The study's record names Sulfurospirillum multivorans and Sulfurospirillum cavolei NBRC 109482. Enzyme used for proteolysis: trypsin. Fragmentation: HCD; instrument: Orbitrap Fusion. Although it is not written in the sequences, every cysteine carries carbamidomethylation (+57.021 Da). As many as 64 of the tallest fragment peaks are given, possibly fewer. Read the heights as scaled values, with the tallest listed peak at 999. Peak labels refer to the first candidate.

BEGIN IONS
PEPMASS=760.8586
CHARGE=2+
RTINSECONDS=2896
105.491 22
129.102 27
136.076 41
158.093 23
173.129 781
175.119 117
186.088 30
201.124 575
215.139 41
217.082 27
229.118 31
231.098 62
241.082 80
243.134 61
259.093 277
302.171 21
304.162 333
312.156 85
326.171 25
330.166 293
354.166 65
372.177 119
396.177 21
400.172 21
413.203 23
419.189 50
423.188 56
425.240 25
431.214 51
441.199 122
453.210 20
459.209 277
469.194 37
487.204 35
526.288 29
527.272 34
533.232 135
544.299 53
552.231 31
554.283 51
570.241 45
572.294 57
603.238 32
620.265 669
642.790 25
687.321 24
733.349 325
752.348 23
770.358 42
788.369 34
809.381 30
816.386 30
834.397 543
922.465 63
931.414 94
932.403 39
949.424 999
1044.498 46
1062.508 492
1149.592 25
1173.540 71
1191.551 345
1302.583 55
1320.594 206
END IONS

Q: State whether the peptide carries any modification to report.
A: None to report.

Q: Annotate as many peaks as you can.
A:
175.12  y1
304.16  y2
419.19  y3
533.23  y4
620.27  y5
733.35  y6
834.40  y7
949.42  y8
1062.51  y9
1191.55  y10
1320.59  y11
201.12  b2
330.17  b3
459.21  b4
572.29  b5
687.32  b6
788.37  b7
158.09  y1-NH3
603.24  y5-NH3
816.39  y7-H2O
931.41  y8-H2O
932.40  y8-NH3
1044.50  y9-H2O
1173.54  y10-H2O
1302.58  y11-H2O
312.16  b3-H2O
441.20  b4-H2O
554.28  b5-H2O
770.36  b7-H2O
173.13  a2
302.17  a3
431.21  a4
544.30  a5
752.35  prec-NH3²⁺
215.14  internal-TL
217.08  internal-DT
229.12  internal-LD
231.10  internal-EE-CO
241.08  internal-EE-H2O
243.13  internal-LE
259.09  internal-EE
354.17  internal-LEE-H2O
372.18  internal-LEE
487.20  internal-EELD

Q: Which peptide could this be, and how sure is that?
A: {"SLEELDTLSNDER": "firm"}
Further peaks fit a co-eluting peptide: NANANIIQIDYDR (2+, m/z 760.38): b2 186.09, y3 453.21, y6 809.38, y7 922.47, y9 1149.59